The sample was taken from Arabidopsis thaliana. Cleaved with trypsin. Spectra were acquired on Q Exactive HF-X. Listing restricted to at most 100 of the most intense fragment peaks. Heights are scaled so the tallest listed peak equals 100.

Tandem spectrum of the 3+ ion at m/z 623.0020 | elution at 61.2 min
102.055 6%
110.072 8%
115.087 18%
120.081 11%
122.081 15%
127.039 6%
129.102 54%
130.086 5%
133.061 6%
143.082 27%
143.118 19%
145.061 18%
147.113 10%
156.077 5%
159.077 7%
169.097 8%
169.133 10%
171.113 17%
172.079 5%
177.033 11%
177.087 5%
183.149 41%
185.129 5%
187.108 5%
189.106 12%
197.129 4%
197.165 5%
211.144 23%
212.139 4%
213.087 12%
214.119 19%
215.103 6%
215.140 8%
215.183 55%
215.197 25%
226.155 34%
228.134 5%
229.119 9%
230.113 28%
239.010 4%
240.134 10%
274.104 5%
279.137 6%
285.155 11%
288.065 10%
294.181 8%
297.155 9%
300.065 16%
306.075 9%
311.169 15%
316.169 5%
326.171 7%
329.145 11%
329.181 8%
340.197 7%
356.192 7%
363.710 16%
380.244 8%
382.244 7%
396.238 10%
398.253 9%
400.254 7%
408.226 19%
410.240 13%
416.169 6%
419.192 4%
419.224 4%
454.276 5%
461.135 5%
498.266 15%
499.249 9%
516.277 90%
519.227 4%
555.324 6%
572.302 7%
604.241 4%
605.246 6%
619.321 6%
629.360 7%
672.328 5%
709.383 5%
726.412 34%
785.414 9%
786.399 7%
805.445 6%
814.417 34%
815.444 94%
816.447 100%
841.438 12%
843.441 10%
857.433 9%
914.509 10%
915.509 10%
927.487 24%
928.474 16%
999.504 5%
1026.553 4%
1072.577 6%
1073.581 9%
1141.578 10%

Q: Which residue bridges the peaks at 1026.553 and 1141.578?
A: Observed 115.025, residue mass 115.027, matched to aspartate (D).

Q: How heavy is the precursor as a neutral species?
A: Using (m/z − 1.00728) × 3, the mass is 1865.984 Da.

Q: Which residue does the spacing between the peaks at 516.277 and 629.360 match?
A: The difference is 113.083, which corresponds to leucine or isoleucine (L/I), residue mass 113.084.

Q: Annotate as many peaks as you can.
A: 177.087 [y2], 419.224 [y4], 516.277 [y5], 629.360 [y6], 726.412 [y7], 363.710 [y7(2+)], 841.438 [y8], 143.082 [b2], 214.119 [b3], 285.155 [b4], 356.192 [b5], 555.324 [b7], 927.487 [b11], 1026.553 [b12], 1141.578 [b13], 102.055 [y1-H2O], 159.077 [y2-H2O], 274.104 [y3-NH3], 498.266 [y5-H2O], 499.249 [y5-NH3], 709.383 [y7-NH3], 619.321 [y12-H2O(2+)], 115.087 [a2], 326.171 [int(DPL)], 340.197 [int(PKN)]

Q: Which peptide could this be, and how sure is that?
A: AAAAAKAGSDLVDPLPKNGT
Conf.: 0.99

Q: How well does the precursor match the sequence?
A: The m/z calculates to 623.0022, so the error is -0.3 ppm.

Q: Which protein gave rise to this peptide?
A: Asparagine synthetase [glutamine-hydrolyzing] 2 (ASN2, Q9LV77), residues 559 to 578 (not unique: other genes encoding it, 1).

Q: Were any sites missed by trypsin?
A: No cut occurred after K6 and K17, so the count is 2.

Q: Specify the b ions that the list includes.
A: b2, b3, b4, b5, b7, b11, b12 and b13.